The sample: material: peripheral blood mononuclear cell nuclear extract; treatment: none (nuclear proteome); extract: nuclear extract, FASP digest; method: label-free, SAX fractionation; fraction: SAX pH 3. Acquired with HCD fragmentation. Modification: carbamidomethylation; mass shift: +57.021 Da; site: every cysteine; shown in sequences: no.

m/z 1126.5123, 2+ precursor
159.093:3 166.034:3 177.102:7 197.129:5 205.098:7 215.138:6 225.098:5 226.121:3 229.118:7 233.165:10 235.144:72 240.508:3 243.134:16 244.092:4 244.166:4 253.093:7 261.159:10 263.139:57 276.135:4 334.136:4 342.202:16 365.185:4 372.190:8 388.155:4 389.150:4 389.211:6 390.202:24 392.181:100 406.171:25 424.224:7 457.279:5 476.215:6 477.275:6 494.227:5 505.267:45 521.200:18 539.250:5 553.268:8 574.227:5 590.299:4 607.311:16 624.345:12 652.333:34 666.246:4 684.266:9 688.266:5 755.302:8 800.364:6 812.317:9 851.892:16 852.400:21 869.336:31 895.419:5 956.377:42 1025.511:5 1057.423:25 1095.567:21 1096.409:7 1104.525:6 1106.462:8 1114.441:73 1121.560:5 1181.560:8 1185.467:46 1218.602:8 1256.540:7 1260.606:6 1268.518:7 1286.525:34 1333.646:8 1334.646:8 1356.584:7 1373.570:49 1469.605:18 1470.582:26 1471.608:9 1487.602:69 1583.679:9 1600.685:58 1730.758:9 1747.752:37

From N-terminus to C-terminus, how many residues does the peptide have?
Peptide length = 21 residues.

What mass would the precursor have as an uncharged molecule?
(m/z − 1.00728) × 2 = 2251.010 Da.

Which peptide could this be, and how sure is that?
  YVELFLNSTAGTSGGAYDHSY - 0.99

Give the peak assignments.
215.14 = int(EL-CO), 225.10 = int(HS), 229.12 = int(VE), 233.17 = int(LF-CO), 235.14 = a2, 243.13 = int(EL), 253.09 = int(DH), 261.16 = int(LF), 263.14 = b2, 342.20 = int(VEL), 372.19 = int(ELF-H2O), 390.20 = int(ELF), 392.18 = b3, 406.17 = y3, 505.27 = b4, 521.20 = y4, 652.33 = b5, 666.25 = y5-H2O, 684.27 = y5, 755.30 = y6, 812.32 = y7, 869.34 = y8, 956.38 = y9, 1057.42 = y10, 1114.44 = y11, 1121.56 = b10-NH3, 1185.47 = y12, 1268.52 = y13-H2O, 1286.53 = y13, 1373.57 = y14, 1469.61 = y15-H2O, 1470.58 = y15-NH3, 1487.60 = y15, 1600.69 = y16, 1747.75 = y17

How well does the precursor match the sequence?
That is an error of +1.4 ppm, since the calculated m/z is 1126.5107.

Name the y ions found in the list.
y3, y4, y5, y6, y7, y8, y9, y10, y11, y12, y13, y14, y15, y16 and y17.

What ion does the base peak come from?
The ion at m/z 392.181 is b3, corresponding to the first 3 residues (YVE), charge 1+.

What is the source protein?
Heterogeneous nuclear ribonucleoprotein H2 (HNRNPH2, P55795), residues 356 to 376.